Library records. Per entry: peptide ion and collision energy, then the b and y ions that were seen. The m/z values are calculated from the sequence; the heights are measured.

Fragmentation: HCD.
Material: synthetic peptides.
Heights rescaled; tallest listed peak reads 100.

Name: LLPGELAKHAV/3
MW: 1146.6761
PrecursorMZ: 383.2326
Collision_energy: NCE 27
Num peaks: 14
118.086 5 y1
189.123 10 y2
227.175 19 b2
319.703 2 y6^2
326.182 23 y3
384.224 1 y7^2
412.735 13 y8^2
454.277 8 y4
461.261 100 y9^2
517.803 3 y10^2
525.314 13 y5
638.398 11 y6
767.441 7 y7
824.462 34 y8

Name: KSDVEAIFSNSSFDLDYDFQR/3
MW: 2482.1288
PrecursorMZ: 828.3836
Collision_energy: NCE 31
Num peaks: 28
175.119 19 y1
216.134 2 b2
303.178 9 y2
331.161 1 b3
372.200 2 b7^2
430.230 8 b4
445.735 2 b8^2
450.246 47 y3
489.251 2 b9^2
546.272 1 b10^2
559.272 15 b5
565.273 31 y4
589.788 10 b11^2
609.775 1 y9^2
630.309 34 b6
728.336 77 y5
743.393 88 b7
843.363 100 y6
890.462 33 b8
956.447 55 y7
977.494 17 b9
1071.474 65 y8
1091.537 8 b10
1178.569 4 b11
1218.543 35 y9
1265.601 5 b12
1305.575 20 y10
1392.607 6 y11

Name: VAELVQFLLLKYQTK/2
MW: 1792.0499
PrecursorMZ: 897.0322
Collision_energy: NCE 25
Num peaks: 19
248.160 50 y2
300.155 50 b3
413.239 75 b4
512.308 50 b5
539.282 75 y4
667.377 75 y5
690.916 25 y11^2
747.458 50 y12^2
780.461 50 y6
787.435 25 b7
811.979 50 y13^2
893.545 75 y7
900.519 50 b8
1006.630 50 y8
1013.603 50 b9
1126.687 25 b10
1153.698 75 y9
1281.757 100 y10
1380.825 25 y11